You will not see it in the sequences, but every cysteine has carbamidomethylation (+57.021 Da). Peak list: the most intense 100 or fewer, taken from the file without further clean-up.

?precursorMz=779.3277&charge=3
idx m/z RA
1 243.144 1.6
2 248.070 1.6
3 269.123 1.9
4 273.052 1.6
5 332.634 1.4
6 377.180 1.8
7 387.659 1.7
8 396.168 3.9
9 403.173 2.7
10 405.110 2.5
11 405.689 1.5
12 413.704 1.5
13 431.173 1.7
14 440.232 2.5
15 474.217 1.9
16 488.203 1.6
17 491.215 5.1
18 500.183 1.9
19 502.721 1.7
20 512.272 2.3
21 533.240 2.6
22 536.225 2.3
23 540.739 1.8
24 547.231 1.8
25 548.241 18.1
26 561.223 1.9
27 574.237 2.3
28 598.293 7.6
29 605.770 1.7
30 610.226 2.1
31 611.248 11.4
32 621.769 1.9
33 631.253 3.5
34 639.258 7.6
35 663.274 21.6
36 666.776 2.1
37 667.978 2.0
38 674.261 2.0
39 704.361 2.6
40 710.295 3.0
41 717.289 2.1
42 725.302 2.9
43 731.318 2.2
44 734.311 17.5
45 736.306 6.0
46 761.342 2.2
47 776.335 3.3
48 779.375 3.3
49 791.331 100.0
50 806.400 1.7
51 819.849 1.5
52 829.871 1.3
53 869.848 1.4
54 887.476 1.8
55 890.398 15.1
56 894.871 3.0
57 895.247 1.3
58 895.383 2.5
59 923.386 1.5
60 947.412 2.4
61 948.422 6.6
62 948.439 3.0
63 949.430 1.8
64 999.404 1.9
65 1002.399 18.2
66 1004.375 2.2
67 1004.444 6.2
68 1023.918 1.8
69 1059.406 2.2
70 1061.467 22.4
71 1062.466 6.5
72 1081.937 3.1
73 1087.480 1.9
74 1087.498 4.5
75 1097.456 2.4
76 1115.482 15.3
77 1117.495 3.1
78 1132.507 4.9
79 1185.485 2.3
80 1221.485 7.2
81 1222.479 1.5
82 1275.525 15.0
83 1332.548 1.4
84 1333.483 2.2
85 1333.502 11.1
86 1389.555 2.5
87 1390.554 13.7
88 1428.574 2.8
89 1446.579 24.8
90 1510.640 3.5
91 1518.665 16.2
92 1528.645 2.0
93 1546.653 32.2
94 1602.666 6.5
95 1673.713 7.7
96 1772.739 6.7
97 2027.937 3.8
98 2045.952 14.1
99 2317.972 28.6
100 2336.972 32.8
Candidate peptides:
1) GREPASCEDLCGGGVGADGGGSDR [almost certain, 99%]
Mods: only the fixed ones
Monoisotopic mass: 2334.9553 Da
Mass error: +2.5 ppm
Share of listed intensity explained: 56%
Cleavages seen: 16 of 23
Protein: Myosin light chain kinase, smooth muscle (MYLK, Q15746)
Residues: 822-845
Identified fragments: 248.070 SC internal; 377.180 y3; 387.659 y9-NH3^2; 396.168 y9^2; 405.110 CED internal; 440.232 b4; 474.217 y11^2; 491.215 y5; 502.721 y12^2; 548.241 y6; 598.293 b6; 611.248 y14^2; 663.274 y7; 666.776 b12^2; 717.289 y8-NH3; 725.302 y16^2; 734.311 y8; 791.331 y9; 869.848 y18^2; 890.398 y10; 894.871 b18^2; 923.386 b19^2; 947.412 y11; 1002.399 b9; 1004.444 y12; 1023.918 b22^2; 1061.467 y13; 1062.466 y13+i; 1097.456 b10-H2O; 1115.482 b10; 1221.485 y14; 1222.479 y14+i; 1275.525 b11; 1332.548 b12; 1389.555 b13; 1428.574 b14-H2O; 1446.579 b14; 1528.645 b15-NH3; 1602.666 b16; 1673.713 b17

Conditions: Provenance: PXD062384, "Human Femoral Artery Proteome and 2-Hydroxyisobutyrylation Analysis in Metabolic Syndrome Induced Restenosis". Species: Homo sapiens. The digestion used trypsin. Spectra from timsTOF Pro. Charge deconvolution was applied to those fragments whose charge was readable.